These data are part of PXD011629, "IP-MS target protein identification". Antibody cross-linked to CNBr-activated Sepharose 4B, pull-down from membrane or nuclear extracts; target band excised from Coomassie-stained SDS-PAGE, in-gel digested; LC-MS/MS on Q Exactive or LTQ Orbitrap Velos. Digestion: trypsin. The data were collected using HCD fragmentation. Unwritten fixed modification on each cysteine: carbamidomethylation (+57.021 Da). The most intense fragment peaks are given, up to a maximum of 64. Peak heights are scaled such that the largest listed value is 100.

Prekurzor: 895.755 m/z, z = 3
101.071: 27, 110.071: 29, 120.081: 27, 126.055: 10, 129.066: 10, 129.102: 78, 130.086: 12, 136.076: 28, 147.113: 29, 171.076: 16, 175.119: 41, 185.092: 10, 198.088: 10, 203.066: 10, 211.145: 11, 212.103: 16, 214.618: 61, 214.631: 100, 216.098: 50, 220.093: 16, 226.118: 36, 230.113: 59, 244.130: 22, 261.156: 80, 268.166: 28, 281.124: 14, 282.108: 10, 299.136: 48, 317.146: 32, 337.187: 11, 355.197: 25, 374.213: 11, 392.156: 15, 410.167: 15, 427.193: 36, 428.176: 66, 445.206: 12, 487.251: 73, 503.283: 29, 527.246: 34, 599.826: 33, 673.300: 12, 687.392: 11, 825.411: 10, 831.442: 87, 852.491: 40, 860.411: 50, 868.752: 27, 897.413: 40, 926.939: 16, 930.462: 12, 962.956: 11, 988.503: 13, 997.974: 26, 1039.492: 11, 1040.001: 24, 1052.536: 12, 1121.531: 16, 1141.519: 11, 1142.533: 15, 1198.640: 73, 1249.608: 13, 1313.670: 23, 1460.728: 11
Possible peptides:
  QSTQVM[Oxidation]AASM[Oxidation]SAFDPLKNQDEINK 0.99
Chemical formula: C111H181N31O42S2; Monoisotopic mass: 2684.2422 Da; Species: Homo sapiens; Observed mass: 2684.243 Da
Matched peaks:
101.071  a1
120.081  immonium F
129.102  y1-H2O
130.086  y1-NH3
147.113  y1
198.088  b2-H2O
211.145  internal-PL
212.103  internal-TQ-H2O
216.098  b2
230.113  internal-TQ
244.130  y2-NH3
261.156  y2
299.136  b3-H2O
317.146  b3
427.193  b4-H2O
428.176  b4-NH3
445.206  b4
503.283  y4
527.246  b5-NH3
599.826  y10^2
673.300  b6-H2O
860.411  y7
926.939  y16^2
988.503  y8
997.974  y18^2
1198.640  y10
1313.670  y11
1460.728  y12